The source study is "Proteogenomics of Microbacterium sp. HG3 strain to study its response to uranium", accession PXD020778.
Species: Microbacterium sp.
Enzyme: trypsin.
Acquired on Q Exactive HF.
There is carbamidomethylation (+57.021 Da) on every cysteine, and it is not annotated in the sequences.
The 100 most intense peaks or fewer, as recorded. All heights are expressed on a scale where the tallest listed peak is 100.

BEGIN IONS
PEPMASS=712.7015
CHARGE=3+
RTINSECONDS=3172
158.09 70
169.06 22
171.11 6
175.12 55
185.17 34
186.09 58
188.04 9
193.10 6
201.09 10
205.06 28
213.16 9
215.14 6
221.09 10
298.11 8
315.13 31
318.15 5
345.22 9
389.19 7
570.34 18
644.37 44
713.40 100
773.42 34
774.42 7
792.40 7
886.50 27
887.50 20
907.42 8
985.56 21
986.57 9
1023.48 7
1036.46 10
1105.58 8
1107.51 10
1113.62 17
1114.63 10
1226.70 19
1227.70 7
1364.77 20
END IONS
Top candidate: NAEYSAHHLQVLEGLEAVR, probability 0.99
Chemical formula: C93H146N28O30 | Precursor mass error: +3.1 ppm | Cleavages seen: 10 of 18 | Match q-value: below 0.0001 | Precursor neutral mass: 2135.083 Da
Assignments:
ion	m/z
a2	158.09
b2-NH3	169.06
int(GL)	171.11
y1	175.12
int(VL-CO)	185.17
b2	186.09
int(AE)	201.09
int(VL)	213.16
b3-NH3	298.11
b3	315.13
y3	345.22
y6	644.37
y7	773.42
y8	886.50
y8+i	887.50
y9	985.56
y9+i	986.57
b9	1023.48
y10	1113.62
y10+i	1114.63
y11	1226.70
y11+i	1227.70